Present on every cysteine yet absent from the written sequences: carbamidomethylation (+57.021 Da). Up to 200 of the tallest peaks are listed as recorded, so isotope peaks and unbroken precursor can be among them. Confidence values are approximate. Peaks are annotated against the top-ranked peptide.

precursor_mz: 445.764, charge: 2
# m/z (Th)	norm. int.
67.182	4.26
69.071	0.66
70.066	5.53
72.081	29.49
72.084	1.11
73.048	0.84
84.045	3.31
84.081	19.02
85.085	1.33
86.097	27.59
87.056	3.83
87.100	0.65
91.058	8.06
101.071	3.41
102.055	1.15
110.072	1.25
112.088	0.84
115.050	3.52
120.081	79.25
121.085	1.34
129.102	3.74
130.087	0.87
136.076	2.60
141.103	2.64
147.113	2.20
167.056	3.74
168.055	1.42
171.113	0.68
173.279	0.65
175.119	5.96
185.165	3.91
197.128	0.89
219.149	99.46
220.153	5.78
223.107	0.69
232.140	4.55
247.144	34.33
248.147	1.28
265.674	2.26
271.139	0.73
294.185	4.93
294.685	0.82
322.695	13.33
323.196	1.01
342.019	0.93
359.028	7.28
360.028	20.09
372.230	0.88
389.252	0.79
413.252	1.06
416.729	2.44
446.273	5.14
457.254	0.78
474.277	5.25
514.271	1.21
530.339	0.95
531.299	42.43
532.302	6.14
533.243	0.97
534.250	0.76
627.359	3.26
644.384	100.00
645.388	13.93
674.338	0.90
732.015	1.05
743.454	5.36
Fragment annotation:
mz,ion
175.119,y1
232.140,y2
474.277,y3
531.299,y4
644.384,y5
322.695,y5++
743.454,y6
372.230,y6++
247.144,b2
457.254,y3-NH3
514.271,y4-NH3
627.359,y5-NH3
219.149,a2
171.113,int LG
413.252,int LGK(+114.04)
72.081,imm. V
86.097,imm. L/I
112.088,imm. R-NH3
120.081,imm. F
87.100,imm. L/I isotope
121.085,imm. F isotope
220.153,a2 isotope
248.147,b2 isotope
323.196,y5++ isotope
532.302,y4 isotope
645.388,y5 isotope
Best candidate: FVLGK(+114.04)GR
Certainty: 99%
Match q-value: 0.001
Source protein: BTB/POZ domain-containing protein 1 (Btbd1, P58544)
Protein positions: 79-85
Taxon: Mus musculus
Order taken from the database: none

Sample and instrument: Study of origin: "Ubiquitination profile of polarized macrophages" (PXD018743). Material from Mus musculus was analysed. Sample conditions: material: macrophages; treatment: vehicle (PBS); extract: K-ε-GG ubiquitin remnant peptide enrichment. The peptides result from digestion with trypsin. MS2 spectra: HCD, acquired on Q Exactive.